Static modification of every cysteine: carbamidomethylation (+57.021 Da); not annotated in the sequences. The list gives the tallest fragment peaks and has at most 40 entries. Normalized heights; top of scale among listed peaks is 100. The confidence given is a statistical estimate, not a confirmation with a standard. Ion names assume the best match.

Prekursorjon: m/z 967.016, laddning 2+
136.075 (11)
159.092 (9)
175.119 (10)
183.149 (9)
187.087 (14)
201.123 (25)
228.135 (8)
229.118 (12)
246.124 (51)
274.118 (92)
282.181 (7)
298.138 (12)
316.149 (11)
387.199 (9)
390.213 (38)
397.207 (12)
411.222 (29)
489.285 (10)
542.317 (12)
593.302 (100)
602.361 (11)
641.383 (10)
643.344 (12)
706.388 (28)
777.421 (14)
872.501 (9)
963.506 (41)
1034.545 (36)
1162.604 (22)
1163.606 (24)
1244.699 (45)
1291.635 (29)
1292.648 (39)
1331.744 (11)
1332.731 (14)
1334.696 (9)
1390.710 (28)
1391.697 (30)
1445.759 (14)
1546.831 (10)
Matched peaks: y3+ at 390.213; y4+ at 489.285; y5+ at 602.361; y11+ at 1244.699; y12+ at 1331.744; y13+ at 1445.759; y14+ at 1546.831; b2+ at 274.118; b3+ at 387.199; a2+ at 246.124; PIA internal at 282.181; PIAD internal at 397.207; PIADVF internal at 643.344; Imm-W at 159.092
Call: SWITNSPIADVFIVWGK, firm, 98%
PTMs: none
Order not shown by the fragments: S1-W2, P7-F12, W15-K17
Looks chimeric with: DISLLVEQAWAIPTYGR [z=2] - y1+ at 175.119; b2+ at 229.118; b3+ at 316.149; b5+ at 542.317; y5+ at 593.302; b6+ at 641.383; y6+ at 706.388; y7+ at 777.421; y8+ at 963.506; y9+ at 1034.545; y10+ at 1162.604; y11+ at 1291.635; y12+ at 1390.710

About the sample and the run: Species: Mytilus edulis. Enzyme used for proteolysis: trypsin. Mass spectrometer: Q Exactive.